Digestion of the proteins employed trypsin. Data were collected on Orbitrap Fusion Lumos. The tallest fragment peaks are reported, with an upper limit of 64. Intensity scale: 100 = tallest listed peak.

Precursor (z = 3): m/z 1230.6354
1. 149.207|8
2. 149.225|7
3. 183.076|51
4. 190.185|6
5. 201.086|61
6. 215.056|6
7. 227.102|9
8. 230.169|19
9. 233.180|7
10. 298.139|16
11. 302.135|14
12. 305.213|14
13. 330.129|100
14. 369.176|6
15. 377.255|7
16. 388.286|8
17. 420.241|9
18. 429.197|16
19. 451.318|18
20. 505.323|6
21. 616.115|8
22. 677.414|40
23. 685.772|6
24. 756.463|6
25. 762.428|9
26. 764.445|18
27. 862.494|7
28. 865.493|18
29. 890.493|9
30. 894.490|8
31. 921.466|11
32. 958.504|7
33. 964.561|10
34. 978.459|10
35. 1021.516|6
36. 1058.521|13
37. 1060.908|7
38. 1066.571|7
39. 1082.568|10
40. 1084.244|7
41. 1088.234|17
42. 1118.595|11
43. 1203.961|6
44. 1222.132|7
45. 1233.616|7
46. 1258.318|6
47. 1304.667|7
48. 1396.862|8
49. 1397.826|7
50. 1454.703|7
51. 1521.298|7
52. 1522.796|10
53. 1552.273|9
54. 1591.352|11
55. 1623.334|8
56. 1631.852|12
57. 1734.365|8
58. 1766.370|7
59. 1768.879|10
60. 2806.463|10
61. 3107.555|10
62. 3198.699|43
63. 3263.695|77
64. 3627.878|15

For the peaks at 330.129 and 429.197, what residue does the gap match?
The two peaks differ by 99.068; this matches valine (V), residue mass 99.068.

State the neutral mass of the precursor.
By the relation M = (m/z − 1.00728) × 3, M is 3688.884 Da.

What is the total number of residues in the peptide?
It has 25 residues.

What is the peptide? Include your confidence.
(ac)-SAEVPEAASAEEQK(tmtpro)EM(ox)EDK(tmtpro)VTSPEK(tmtpro)
Estimated probability: 0.99

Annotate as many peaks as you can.
y1 (451.318), y3 (677.414), y4 (764.445), y5 (865.493), y6 (964.561), y7 (1396.862), y10++ (894.490), b2 (201.086), b3 (330.129), b4 (429.197), b2-H2O (183.076), a3 (302.135), PE internal (227.102), PEA internal (298.139), PEAA internal (369.176), cleaved tag (305.213)

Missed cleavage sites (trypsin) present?
2 altogether: after K14 and K19.

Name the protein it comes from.
cAMP-regulated phosphoprotein 19 (Arpp19, P56212), residues 2 to 26.

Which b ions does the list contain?
b2, b3 and b4.